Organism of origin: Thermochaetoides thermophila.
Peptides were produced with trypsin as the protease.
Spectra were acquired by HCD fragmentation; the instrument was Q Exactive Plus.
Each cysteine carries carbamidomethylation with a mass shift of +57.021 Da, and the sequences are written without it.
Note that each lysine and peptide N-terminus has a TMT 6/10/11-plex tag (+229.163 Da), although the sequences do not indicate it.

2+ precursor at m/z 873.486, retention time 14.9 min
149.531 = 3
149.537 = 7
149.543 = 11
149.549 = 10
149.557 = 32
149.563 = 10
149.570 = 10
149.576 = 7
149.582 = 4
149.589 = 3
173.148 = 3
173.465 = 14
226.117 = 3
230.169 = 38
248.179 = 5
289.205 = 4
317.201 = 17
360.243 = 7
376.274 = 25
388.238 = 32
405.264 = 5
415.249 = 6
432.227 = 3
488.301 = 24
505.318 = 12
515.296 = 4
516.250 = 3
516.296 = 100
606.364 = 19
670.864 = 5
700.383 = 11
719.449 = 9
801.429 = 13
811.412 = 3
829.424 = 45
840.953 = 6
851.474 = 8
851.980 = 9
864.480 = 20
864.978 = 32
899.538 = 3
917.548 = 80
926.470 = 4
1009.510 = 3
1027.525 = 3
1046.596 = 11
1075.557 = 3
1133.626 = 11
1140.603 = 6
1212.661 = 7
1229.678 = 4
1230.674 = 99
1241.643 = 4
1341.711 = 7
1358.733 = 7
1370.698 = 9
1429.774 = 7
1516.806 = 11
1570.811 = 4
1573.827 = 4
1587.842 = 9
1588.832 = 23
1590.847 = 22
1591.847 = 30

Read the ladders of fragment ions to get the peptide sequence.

The neutral mass calculated from the precursor m/z 873.486 and charge 2+ is 1744.957 Da.

y ions, from the C-terminus, starting at water plus a proton (19.018):
y1 376.274: +357.256 = K(+229.16)
y2 505.318: +129.044 = E
y3 606.364: +101.046 = T
y4 719.449: +113.085 = L/I
y6 917.548: +198.099 = tentatively P + T, order unknown
y7 1046.596: +129.048 = E
y8 1133.626: +87.030 = S
y9 1230.674: +97.048 = P
y10 1358.733: +128.059 = Q
y11 1429.774: +71.041 = A
From the last y ion to the whole peptide (MH+): 316.19 = S with the terminal +229.16

b series, read from the N-terminus, beginning at a proton (1.007):
b1 317.201: +316.194 = S with the terminal +229.16
b2 388.238: +71.037 = A
b3 516.296: +128.058 = Q
b5 700.383: +184.087 = tentatively P + S, order unknown
b6 829.424: +129.041 = E
b7 926.470: +97.046 = P
b8 1027.525: +101.055 = T
b9 1140.603: +113.078 = L/I
b11 1370.698: +230.095 = tentatively E + T, or M + V, order unknown
Final b -> MH+ less water: 357.26 = K(+229.16)

The peptide comes out as SAQPSEPTLTEK, calculated mass 1744.961 Da. Telling L from I takes more than these masses.

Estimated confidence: firm, 99%
Peak identities:
- 376.274: y1
- 505.318: y2
- 606.364: y3
- 719.449: y4
- 917.548: y6
- 1046.596: y7
- 1133.626: y8
- 1230.674: y9
- 1358.733: y10
- 1429.774: y11
- 317.201: b1
- 388.238: b2
- 516.296: b3
- 700.383: b5
- 829.424: b6
- 926.470: b7
- 1027.525: b8
- 1140.603: b9
- 1370.698: b11
- 899.538: y6-H2O
- 1212.661: y9-H2O
- 1341.711: y10-NH3
- 670.864: y10-H2O++
- 811.412: b6-H2O
- 1009.510: b8-H2O
- 289.205: a1
- 360.243: a2
- 488.301: a3
- 801.429: a6
- 864.480: parent-H2O++
- 864.978: parent-NH3++
- 226.117: QP internal
- 230.169: cleaved tag